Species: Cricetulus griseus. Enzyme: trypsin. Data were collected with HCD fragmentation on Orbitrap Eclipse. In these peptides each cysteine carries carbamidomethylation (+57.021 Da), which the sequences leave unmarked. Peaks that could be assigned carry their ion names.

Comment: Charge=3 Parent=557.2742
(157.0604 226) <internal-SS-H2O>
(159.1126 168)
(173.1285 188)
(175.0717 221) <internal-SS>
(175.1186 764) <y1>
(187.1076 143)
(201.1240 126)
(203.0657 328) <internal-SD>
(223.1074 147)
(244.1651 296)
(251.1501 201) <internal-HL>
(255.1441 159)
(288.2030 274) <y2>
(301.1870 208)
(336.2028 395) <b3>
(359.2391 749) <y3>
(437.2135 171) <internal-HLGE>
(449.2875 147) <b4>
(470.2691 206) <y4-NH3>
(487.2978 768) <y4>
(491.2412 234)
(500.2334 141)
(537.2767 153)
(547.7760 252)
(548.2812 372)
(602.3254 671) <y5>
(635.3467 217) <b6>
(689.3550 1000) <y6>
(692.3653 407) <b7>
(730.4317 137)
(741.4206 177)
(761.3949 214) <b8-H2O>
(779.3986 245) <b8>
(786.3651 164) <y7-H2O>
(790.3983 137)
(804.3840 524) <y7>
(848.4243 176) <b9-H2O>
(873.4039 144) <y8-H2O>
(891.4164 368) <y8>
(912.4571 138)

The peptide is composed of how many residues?
The peptide has 16 residues.

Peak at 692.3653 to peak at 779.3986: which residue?
They sit 87.0333 apart, and that matches serine (S) (residue mass 87.0320).

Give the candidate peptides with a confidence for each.
1) VVHLGEGSSDSDQAIR - firm

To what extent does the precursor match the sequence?
The calculated m/z comes out at 557.2762, for an error of -3.6 ppm.